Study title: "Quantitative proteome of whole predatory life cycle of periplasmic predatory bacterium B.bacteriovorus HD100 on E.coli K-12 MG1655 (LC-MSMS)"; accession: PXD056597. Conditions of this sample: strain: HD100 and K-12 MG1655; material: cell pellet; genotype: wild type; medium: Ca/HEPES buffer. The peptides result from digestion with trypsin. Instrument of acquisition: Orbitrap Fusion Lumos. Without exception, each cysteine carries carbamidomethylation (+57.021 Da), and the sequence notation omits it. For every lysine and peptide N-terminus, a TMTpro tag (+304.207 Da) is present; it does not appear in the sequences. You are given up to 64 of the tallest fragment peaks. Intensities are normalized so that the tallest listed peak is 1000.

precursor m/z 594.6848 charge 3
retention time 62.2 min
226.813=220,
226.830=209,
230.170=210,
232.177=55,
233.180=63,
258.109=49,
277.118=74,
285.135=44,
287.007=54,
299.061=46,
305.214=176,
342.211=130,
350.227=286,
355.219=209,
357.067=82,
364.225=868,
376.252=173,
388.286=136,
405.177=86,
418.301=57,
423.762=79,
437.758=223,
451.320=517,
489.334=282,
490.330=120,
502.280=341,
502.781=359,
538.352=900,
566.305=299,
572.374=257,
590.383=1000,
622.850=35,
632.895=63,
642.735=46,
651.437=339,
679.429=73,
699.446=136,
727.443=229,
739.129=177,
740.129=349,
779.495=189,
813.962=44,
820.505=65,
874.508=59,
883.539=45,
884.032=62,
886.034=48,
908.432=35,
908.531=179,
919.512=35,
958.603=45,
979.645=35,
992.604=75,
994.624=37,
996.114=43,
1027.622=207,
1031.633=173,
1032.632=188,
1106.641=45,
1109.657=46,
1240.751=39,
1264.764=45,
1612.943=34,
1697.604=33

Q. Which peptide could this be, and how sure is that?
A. ALTHFEQISK (99%)

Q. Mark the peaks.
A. b(3) at 590.383, y(2) at 538.352, b(4)++ at 364.225, y(1) at 451.320, b(6)++ 13C at 502.781, b(6)++ at 502.280, y(3) at 651.437, b(7)++ at 566.305, b(2) at 489.334, b(3)-H2O at 572.374, b(4) at 727.443, b(5)++ at 437.758, b(4)-H2O++ at 355.219, y(4) at 779.495, y(5) at 908.531, intact tag at 305.214, b(1) at 376.252, a(4) at 699.446, int. FEQ at 405.177, int. FE at 277.118, b(5) at 874.508, int. EQ at 258.109, int. HF at 285.135, b(8)++ at 622.850

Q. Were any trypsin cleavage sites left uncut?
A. None were missed.

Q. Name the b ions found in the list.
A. b1, b2, b3, b4, b5, b6, b7 and b8.

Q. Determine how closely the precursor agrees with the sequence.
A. The theoretical value, m/z 594.6850, yields a relative error of -0.4 ppm.

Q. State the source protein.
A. Aspartyl/glutamyl-tRNA(Asn/Gln) amidotransferase subunit C (gatC, Q6MRL8), residues 33 to 42.